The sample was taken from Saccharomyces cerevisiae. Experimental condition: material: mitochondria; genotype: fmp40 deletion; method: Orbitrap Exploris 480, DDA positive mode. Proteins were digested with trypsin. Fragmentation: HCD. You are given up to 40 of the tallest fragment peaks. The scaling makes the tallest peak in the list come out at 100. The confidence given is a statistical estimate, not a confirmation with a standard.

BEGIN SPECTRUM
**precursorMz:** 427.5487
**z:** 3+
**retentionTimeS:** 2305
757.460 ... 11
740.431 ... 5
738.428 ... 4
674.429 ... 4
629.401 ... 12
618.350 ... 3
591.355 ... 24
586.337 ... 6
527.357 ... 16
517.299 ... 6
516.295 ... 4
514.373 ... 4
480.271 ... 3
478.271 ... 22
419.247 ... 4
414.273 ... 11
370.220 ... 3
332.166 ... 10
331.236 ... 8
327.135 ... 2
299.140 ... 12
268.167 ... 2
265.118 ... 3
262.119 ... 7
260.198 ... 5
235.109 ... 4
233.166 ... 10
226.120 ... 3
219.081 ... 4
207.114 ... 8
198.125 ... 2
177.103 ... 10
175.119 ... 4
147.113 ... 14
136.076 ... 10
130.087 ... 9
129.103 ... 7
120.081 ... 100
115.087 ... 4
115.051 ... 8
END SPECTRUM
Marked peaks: 120.081 = immonium F, 129.103 = y1-H2O, 130.087 = y1-NH3, 147.113 = y1, 586.337 = y5
Best hit: LGDFDFPADRK
Est. probability: 0.60
Competing matches: n/a